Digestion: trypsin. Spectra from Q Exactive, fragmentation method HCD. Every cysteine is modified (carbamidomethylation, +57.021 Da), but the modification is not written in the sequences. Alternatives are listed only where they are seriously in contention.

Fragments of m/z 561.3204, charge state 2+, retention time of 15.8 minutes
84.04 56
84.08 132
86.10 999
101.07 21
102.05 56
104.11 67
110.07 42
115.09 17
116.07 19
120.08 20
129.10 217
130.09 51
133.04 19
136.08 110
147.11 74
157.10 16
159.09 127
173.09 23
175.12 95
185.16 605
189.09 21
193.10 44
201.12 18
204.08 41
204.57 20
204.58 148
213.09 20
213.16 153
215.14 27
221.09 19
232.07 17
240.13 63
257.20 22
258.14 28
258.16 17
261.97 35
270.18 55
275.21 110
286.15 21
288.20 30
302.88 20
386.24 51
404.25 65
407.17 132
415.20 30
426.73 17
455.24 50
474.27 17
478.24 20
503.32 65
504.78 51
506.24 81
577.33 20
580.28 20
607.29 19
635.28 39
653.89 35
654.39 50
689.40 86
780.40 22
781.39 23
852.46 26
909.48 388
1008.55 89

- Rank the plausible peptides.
  IVGYWVEKK, 99%

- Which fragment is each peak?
  84.04 -> immonium E-H2O; 84.08 -> immonium K-NH3; 86.10 -> immonium L/I; 102.05 -> immonium E; 129.10 -> y1-H2O; 130.09 -> y1-NH3; 136.08 -> immonium Y; 147.11 -> y1; 157.10 -> internal-VG; 159.09 -> immonium W; 185.16 -> a2; 193.10 -> internal-GY-CO; 213.16 -> b2; 221.09 -> internal-GY; 240.13 -> internal-EK-H2O; 257.20 -> y2-H2O; 258.14 -> internal-EK; 258.16 -> internal-WV-CO; 270.18 -> b3; 275.21 -> y2; 286.15 -> internal-WV; 386.24 -> y3-H2O; 404.25 -> y3; 407.17 -> internal-GYW; 415.20 -> internal-WVE; 426.73 -> y6 2+; 455.24 -> y7 2+; 503.32 -> y4; 504.78 -> y8 2+; 506.24 -> internal-VGYW; 689.40 -> y5; 852.46 -> y6; 909.48 -> y7; 1008.55 -> y8

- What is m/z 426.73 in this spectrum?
  Identity of m/z 426.73: y6 2+ - the last 6 residues (YWVEKK), charge 2+.

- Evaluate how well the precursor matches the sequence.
  The computed m/z is 561.3213; the error is therefore -1.6 ppm.

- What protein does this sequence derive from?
  Titin (Ttn, A2ASS6), residues 30661 to 30669.

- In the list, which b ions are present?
  b2 and b3.